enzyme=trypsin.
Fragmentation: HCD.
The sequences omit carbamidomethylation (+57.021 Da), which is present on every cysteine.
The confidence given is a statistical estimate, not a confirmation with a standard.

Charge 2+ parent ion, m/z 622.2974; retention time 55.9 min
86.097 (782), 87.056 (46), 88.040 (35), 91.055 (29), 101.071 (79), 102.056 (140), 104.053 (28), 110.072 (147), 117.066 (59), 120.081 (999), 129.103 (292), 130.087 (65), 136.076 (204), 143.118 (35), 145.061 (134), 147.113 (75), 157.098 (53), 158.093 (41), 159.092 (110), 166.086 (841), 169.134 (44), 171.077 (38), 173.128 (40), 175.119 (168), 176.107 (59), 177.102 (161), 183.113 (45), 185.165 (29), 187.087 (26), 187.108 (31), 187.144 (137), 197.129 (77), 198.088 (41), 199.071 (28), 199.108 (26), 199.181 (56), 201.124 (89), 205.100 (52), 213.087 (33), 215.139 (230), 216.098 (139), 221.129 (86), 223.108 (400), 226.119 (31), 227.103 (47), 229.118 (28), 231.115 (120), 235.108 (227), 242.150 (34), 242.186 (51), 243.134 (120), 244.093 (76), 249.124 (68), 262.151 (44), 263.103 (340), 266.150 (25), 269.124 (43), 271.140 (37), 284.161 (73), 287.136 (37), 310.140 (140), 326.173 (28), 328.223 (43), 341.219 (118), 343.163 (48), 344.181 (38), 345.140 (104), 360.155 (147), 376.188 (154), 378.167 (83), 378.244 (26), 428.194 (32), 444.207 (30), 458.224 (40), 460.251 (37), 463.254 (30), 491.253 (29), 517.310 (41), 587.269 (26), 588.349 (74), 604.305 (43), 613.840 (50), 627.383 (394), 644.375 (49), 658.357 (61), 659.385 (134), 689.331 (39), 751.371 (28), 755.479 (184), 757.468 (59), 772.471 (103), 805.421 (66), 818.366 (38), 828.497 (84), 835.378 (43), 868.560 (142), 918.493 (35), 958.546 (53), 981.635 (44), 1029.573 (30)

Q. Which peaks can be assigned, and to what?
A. 166.09 y1 +F | 223.11 y2 +G | 310.14 y3 +S | 249.12 b2 +FT | 378.17 b3 +E | 491.25 b4 +I | 835.38 b7 +TNE | 231.12 b2-H2O | 360.16 b3-H2O | 818.37 b7-NH3 | 221.13 a2 | 463.25 a4 | 326.17 TEI-H2O internal | 343.16 NEV internal | 344.18 TEI internal | 345.14 TNE internal | 444.21 TNEV internal | 458.22 EITN internal | 86.10 L/I immonium | 87.06 N immonium | 102.06 E immonium | 120.08 F immonium

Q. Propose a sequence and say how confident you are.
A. FTEITNEVSGF
Estimated confidence: 99%